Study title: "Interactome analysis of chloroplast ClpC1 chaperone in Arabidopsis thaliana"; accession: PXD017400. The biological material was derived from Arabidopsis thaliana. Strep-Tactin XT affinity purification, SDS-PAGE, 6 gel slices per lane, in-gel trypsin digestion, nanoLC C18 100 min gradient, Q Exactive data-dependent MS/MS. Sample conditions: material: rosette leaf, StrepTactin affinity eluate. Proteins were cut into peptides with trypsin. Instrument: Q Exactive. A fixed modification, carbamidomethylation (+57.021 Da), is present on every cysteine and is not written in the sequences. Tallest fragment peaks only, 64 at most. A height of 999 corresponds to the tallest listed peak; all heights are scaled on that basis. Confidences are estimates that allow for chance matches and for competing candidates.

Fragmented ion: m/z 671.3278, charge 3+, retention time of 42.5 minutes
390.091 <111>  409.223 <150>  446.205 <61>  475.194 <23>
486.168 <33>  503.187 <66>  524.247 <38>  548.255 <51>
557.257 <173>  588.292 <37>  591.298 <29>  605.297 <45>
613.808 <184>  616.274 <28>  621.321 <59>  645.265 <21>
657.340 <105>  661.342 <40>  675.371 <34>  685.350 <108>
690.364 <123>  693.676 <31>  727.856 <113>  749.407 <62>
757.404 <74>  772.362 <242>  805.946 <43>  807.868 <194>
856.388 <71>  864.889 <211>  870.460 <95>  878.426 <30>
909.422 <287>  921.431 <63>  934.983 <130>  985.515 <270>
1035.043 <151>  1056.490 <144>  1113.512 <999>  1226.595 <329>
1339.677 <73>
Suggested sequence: GLLNCDLIGFHTFDYAR
How sure: 99%
Chemical formula: C91H134N24O26S
Calculated monoisotopic mass: 2010.9622 Da
Error: -0.3 ppm
Backbone bonds with an ion: 12 of 16
Observed mass: 2010.962 Da
Residues the ladder does not order: G1-L2, T12-F13, Y15-R17
Interpreted peaks: 409.223: y3, 446.205: y7-H2O++, 524.247: y4, 548.255: y9-H2O++, 557.257: y9++, 613.808: y10++, 661.342: y11-H2O++, 727.856: y12++, 772.362: y6, 807.868: y13++, 856.388: y14-NH3++, 864.889: y14++, 909.422: y7, 921.431: y15++, 1056.490: y8, 1113.512: y9, 1226.595: y10, 1339.677: y11